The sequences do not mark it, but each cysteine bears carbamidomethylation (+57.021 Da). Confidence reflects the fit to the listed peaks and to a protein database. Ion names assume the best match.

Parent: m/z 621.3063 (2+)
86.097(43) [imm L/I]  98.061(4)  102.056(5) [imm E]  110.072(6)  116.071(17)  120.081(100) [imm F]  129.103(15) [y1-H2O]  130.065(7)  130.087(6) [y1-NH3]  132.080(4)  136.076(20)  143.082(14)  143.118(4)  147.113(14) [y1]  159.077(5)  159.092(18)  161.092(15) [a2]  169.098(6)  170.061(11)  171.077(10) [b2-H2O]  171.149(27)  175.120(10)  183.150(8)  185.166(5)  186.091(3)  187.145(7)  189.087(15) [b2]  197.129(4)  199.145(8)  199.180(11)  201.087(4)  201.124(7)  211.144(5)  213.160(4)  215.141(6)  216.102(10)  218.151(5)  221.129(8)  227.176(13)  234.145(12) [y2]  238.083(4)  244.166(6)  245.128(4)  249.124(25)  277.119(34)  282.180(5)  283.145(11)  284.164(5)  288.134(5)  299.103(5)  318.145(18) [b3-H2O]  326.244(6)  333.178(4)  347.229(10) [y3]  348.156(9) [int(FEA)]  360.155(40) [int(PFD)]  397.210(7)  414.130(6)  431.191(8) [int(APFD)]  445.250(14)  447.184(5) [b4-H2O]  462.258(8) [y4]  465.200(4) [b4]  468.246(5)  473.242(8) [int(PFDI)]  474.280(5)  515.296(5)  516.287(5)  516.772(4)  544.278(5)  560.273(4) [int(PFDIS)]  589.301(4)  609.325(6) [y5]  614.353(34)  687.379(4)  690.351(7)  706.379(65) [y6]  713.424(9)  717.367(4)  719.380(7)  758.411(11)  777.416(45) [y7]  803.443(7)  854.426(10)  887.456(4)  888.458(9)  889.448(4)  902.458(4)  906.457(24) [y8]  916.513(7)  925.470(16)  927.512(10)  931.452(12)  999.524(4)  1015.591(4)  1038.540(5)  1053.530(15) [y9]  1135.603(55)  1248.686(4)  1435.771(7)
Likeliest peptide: STFEAPFDISK
Posterior probability: 0.99
Also possible: nothing close
Chemical formula: C57H84N12O19 | Calculated mass: 1240.5976 Da | Precursor error: +0.4 ppm | Intensity explained: 43% | Bonds covered: 9 of 10 | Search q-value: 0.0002 | Taxon: Sordaria macrospora | Neutral mass: 1240.598 Da

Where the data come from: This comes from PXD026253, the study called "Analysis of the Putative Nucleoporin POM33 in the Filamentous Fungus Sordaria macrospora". Sample source (organism): Sordaria macrospora. Peptides were produced with trypsin as the protease. The measurements were made on Q Exactive HF. Where isotope peaks gave a fragment's charge, it was converted to its singly charged m/z.